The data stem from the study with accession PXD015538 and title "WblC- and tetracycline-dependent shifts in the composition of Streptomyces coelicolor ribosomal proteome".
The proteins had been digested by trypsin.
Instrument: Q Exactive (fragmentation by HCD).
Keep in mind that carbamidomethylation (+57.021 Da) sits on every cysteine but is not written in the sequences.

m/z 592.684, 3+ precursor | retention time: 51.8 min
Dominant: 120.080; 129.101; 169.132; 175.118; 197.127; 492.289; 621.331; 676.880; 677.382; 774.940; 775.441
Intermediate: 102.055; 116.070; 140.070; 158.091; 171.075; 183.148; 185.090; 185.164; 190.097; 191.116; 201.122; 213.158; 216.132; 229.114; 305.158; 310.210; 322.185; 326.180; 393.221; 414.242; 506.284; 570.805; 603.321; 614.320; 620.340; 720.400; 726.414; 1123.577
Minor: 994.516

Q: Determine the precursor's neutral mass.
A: 1775.030 Da, where the mass equals 3 times (m/z − 1.00728).

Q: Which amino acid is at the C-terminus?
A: Arginine (R).

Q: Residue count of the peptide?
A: 16 residues.

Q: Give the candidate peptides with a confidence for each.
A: KVPVLVEQLRAEAPAR
Assignment confidence: near certain, 99%

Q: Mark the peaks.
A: E immonium (102.055), y1-NH3 (158.091), y1 (175.118), b6-NH3^2 (310.210), y3-NH3 (326.180), y4 (414.242), y9^2 (506.284), y10^2 (570.805), y6 (614.320), y11^2 (620.340), y12^2 (676.880), y12^2 13C (677.382), y13^2 (726.414), y14^2 (774.940), y14^2 13C (775.441), y10-NH3 (1123.577)
Probable second peptide in the scan: ETSTSKFDGTVEVAFR (3+), giving y2 (322.185), y3 (393.221), y4 (492.289), y5 (621.331), y6 (720.400)